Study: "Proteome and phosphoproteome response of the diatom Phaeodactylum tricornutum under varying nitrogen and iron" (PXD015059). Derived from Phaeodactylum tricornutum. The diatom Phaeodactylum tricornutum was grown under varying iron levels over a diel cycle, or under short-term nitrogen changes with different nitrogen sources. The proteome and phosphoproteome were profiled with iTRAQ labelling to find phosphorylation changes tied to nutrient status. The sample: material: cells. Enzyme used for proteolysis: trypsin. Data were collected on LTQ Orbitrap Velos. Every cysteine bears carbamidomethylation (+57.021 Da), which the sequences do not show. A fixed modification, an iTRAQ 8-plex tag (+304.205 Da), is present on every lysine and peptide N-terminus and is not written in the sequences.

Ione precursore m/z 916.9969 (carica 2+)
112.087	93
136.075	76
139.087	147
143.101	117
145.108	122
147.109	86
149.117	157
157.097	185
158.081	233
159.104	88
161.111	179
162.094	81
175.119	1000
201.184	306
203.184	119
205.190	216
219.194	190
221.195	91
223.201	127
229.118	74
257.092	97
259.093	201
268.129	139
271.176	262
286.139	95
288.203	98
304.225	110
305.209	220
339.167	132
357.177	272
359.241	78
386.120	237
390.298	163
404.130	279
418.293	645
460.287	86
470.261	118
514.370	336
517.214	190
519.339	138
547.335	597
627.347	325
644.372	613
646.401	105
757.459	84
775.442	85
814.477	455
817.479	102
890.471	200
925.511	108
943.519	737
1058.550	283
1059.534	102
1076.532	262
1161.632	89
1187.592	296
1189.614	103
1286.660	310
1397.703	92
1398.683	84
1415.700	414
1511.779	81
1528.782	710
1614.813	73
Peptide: LEVEDEGIPSTALR
Posterior probability: 99%
Modifications: only the fixed ones; Theoretical neutral mass: 1831.9834 Da; Share of listed intensity explained: 61%; Bonds covered: 13 of 13; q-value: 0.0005; From protein: Cyclin-dependent kinase 2 homolog (CDKA2, B7GDW6); Protein positions: 41-54; Protein's organism: Phaeodactylum tricornutum; Observed mass: 1831.979 Da
Fragment annotation: 112.087 is imm. R-NH3, 175.119 is y1, 229.118 is int. EV, 268.129 is int. PST-H2O, 271.176 is y2-NH3, 286.139 is int. PST, 288.203 is y2, 357.177 is int. PSTA, 359.241 is y3, 390.298 is a1, 418.293 is b1, 460.287 is y4, 470.261 is int. PSTAL, 519.339 is a2, 547.335 is b2, 627.347 is y6-NH3, 644.372 is y6, 646.401 is b3, 757.459 is y7, 775.442 is b4, 814.477 is y8, 890.471 is b5, 925.511 is y9-H2O, 943.519 is y9, 1058.550 is y10, 1076.532 is b7, 1161.632 is a8, 1187.592 is y11, 1189.614 is b8, 1286.660 is b9, 1397.703 is y13-H2O, 1398.683 is y13-NH3, 1415.700 is y13